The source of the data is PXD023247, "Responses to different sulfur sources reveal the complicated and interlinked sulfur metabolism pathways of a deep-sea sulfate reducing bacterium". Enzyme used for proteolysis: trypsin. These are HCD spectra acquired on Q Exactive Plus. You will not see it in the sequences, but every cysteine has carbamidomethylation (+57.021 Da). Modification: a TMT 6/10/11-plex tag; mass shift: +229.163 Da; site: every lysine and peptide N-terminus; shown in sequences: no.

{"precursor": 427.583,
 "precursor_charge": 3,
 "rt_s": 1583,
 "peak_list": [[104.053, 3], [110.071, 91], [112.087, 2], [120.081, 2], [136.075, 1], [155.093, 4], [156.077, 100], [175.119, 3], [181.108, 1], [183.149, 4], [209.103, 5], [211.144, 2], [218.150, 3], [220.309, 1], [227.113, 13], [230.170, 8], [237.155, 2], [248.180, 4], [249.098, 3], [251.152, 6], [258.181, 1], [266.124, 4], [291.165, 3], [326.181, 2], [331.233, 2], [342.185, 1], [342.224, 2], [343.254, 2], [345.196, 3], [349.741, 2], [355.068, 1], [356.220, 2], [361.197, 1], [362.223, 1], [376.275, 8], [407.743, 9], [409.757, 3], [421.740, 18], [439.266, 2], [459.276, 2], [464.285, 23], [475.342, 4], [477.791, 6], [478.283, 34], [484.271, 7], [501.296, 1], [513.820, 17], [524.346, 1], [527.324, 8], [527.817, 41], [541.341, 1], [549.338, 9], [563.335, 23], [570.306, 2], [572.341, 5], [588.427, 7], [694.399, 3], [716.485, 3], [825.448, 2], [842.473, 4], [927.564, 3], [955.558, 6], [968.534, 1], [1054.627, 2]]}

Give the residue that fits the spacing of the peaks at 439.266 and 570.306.
The gap equals 131.040 and corresponds to methionine (M), which has a residue mass of 131.040.

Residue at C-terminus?
That is histidine (H).

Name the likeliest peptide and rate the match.
DRPLMIVAH - 99%

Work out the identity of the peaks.
156.077 y1 | 110.071 Imm-H | 527.817 b7++ | 478.283 b6++ | 563.335 b8++ | 421.740 b5++ | 227.113 y2 | 230.170 cleaved tag | 484.271 b2-NH3 | 251.152 b2++ | 955.558 b6 | 209.103 y2-H2O | 183.149 PL-CO internal | 842.473 b5 | 104.053 Imm-M | 291.165 b3-NH3++ | 345.196 b1 | 927.564 a6 | 825.448 b5-NH3 | 326.181 y3 | 356.220 b4++ | 1054.627 b7 | 211.144 PL internal | 570.306 y5 | 439.266 y4 | 112.087 Imm-R-NH3 | 501.296 b2 | 342.185 PLM internal

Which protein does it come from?
Transketolase (E8L03_20690, A0ABX6NNI3), residues 236 to 244 (other genes whose proteins hold it: 1).

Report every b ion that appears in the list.
b1, b2, b4, b5, b6, b7 and b8.

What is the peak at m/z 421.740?
m/z 421.740 is due to b5++, that is, the first 5 residues (DRPLM), charge 2+.

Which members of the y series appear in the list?
y1, y2, y3, y4 and y5.